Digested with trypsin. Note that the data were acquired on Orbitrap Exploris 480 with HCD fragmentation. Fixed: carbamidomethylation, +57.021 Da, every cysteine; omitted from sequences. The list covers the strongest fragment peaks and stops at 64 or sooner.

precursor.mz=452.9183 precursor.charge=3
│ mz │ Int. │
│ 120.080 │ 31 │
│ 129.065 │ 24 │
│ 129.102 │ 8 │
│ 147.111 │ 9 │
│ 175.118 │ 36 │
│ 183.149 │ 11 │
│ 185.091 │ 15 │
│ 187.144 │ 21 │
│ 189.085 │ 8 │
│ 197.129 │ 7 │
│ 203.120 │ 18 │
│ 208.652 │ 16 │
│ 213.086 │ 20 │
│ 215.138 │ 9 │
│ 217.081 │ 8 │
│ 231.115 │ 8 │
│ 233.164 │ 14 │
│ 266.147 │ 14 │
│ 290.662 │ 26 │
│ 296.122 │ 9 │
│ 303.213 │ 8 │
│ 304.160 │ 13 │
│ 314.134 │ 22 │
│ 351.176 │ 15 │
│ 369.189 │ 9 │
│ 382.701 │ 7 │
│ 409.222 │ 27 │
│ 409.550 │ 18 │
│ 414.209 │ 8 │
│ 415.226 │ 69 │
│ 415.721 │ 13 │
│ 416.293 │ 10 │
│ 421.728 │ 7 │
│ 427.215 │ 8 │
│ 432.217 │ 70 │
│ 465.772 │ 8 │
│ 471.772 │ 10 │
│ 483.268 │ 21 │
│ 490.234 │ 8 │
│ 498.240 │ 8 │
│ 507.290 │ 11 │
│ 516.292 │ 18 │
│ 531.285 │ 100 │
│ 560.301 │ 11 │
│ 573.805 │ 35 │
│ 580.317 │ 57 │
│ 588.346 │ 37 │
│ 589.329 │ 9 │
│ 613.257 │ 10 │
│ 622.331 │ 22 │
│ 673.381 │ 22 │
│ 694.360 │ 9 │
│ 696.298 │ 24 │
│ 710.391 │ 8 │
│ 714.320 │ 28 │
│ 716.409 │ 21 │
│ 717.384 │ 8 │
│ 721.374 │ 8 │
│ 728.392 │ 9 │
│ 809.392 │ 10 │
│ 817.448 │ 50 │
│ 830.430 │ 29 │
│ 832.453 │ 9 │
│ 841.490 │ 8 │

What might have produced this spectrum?
LPDTITQGDLKR
How sure: good, 90%

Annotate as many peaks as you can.
175.12: y1 +R; 303.21: y2 +K; 416.29: y3 +L; 208.65: y3^2; 588.35: y5 +GD; 716.41: y6 +Q; 817.45: y7 +T; 409.22: y7^2; 465.77: y8^2 +I; 516.29: y9^2 +T; 573.81: y10^2 +D; 622.33: y11^2 +P; 415.23: y11^3; 427.22: b4; 507.29: y9-H2O^2; 809.39: b8-NH3; 183.15: a2; 296.12: internal-PDT-H2O; 314.13: internal-PDT